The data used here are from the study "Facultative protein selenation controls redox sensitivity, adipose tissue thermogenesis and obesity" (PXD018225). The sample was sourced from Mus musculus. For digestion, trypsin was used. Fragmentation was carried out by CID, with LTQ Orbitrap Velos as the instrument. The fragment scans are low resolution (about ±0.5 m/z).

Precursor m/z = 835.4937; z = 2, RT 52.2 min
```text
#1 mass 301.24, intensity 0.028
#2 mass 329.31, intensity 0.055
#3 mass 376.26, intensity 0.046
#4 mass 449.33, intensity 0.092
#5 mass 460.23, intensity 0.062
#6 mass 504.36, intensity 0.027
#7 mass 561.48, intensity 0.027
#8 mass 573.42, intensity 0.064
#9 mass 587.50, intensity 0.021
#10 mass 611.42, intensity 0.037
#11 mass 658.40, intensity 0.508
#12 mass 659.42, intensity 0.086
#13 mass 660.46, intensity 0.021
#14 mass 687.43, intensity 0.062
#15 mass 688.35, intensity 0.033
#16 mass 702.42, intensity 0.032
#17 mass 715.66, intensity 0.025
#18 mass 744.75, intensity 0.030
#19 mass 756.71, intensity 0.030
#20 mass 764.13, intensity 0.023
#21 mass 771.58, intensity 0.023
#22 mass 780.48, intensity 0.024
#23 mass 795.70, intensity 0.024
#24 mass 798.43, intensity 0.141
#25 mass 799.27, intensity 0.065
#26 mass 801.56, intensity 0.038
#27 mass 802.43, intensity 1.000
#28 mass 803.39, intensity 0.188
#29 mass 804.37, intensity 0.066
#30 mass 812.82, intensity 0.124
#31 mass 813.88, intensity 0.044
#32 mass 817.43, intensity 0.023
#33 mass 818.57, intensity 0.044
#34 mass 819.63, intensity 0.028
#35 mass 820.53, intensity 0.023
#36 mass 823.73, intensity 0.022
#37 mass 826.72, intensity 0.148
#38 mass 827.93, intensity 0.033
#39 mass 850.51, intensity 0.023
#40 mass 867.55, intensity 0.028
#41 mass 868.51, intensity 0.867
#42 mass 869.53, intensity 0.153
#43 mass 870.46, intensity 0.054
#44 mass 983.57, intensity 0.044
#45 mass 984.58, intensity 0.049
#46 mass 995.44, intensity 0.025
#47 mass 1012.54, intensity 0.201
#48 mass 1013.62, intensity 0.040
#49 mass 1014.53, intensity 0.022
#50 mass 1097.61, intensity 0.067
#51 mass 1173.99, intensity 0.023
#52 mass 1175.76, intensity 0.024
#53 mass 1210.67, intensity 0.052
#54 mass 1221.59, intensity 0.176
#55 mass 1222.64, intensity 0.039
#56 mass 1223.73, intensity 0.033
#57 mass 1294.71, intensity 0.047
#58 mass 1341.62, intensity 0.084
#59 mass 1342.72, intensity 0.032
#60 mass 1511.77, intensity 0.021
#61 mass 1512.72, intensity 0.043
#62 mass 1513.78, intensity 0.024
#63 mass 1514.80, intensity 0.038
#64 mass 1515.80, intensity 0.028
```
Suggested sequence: (tmt)-VMLNDPLPGQK(tmt)
Assignment confidence: 99%
PTMs: a TMT 6/10/11-plex tag on the N-terminus and a TMT 6/10/11-plex tag on K11 | Mass error: +5.4 ppm | Matched intensity: 71% | Protein: Tetratricopeptide repeat domain 13 (Ttc13, A0A1L1SSC7) | Position in protein: 396-406
Annotated peaks:
  301.24 a1+
  329.31 b1+
  376.26 y1+
  460.23 b2+
  504.36 y2+
  561.48 y3+
  573.42 b3+
  658.40 y4+
  687.43 b4+
  688.35 b4+ 13C
  771.58 y5+
  802.43 b5+
  803.39 b5+ 13C
  826.72 parent-H2O++
  850.51 y6-H2O+
  868.51 y6+
  869.53 y6+ 13C
  983.57 y7+
  984.58 a7+
  995.44 b7-NH3+
  1012.54 b7+
  1013.62 b7+ 13C
  1097.61 y8+
  1210.67 y9+
  1294.71 b10+
  1341.62 y10+
  1342.72 y10+ 13C